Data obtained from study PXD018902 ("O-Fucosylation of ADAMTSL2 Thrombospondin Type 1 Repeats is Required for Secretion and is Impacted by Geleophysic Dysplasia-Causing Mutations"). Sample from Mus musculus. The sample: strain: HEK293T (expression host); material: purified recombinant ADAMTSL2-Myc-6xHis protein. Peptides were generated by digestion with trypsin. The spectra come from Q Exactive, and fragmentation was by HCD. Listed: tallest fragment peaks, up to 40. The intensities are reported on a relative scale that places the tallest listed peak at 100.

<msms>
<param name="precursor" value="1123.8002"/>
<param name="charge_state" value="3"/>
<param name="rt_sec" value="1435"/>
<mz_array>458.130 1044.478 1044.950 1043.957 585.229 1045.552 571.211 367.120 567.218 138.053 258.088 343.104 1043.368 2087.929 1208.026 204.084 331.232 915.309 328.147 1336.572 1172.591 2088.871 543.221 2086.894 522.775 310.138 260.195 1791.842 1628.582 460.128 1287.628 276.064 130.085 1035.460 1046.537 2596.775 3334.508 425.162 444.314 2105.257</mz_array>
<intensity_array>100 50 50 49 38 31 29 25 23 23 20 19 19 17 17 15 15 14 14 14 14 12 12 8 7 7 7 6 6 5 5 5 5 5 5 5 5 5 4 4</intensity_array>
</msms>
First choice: (-17.03)-QAC(+57.02)DLQPC(+57.02)PTEPPDDSC(+57.02)QDQPGTNC(+57.02)ALAIK
ID confidence: good, 90%
Modifications: cyclisation to pyroglutamate on the N-terminus, carbamidomethylation on C3, carbamidomethylation on C8, carbamidomethylation on C17 and carbamidomethylation on C25
Chemical formula: C136H213N39O53S4
Error: -7.9 ppm
Species: Mus musculus
Matched peaks: 130.085 is y1-NH3; 260.195 is y2; 310.138 is internal PPD; 328.147 is internal PTE; 331.232 is y3; 343.104 is b3; 425.162 is internal PPDD; 444.314 is y4; 458.130 is b4; 522.775 is y10++; 543.221 is a5; 571.211 is b5; 585.229 is internal PC(+57.02)PTE; 1043.957 is y19++; 1172.591 is y11; 1287.628 is y12; 2086.894 is y19